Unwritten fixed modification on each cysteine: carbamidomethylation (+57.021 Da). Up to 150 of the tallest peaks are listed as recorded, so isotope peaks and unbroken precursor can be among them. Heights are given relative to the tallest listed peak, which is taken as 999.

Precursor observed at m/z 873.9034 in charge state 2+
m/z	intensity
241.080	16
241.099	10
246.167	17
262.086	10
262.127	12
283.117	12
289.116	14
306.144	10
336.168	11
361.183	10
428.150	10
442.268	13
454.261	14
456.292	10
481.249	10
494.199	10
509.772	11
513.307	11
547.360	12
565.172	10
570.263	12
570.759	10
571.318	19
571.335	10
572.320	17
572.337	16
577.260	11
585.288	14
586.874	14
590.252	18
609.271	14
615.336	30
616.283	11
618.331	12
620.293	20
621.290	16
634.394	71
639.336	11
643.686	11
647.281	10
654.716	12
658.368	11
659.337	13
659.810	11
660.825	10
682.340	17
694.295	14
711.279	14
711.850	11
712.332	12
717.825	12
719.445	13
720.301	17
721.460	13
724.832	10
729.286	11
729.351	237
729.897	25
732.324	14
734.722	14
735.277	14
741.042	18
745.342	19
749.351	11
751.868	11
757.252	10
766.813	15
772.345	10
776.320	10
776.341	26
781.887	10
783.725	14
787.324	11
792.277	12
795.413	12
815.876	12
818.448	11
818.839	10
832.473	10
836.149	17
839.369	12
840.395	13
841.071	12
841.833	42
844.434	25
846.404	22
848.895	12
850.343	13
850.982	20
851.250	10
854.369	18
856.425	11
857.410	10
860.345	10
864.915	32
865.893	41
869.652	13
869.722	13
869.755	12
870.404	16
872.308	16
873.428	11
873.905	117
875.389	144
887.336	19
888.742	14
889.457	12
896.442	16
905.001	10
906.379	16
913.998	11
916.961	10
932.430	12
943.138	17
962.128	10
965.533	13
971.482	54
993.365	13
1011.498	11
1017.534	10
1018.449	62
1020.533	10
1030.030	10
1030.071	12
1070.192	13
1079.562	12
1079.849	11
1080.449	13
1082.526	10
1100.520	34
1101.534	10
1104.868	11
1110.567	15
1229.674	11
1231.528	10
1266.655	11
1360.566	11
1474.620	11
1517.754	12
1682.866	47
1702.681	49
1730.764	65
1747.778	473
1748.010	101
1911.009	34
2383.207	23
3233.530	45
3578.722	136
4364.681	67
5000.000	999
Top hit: WAEM(+15.99)LEELPENDVR
Probability correct: 0.90
Runners-up: none close
Mods: oxidation on M4
Elemental formula: C75H115N19O27S
Share of listed intensity explained: 14%
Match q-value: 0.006
Neutral mass: 1745.792 Da
Marked peaks:
647.28 b5
712.33 y6-17
729.35 y6
745.34 y12^2
772.35 y13-17^2
776.34 b6
864.92 precursor-18^2
873.91 precursor^2
971.48 y8
1018.45 b8
1082.53 y9-18
1100.52 y9

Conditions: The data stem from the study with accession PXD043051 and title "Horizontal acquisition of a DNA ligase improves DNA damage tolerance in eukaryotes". Sample from Adineta vaga. Conditions of this sample: material: whole animal soluble protein extract. Enzyme: trypsin. The peptides were measured on timsTOF Pro.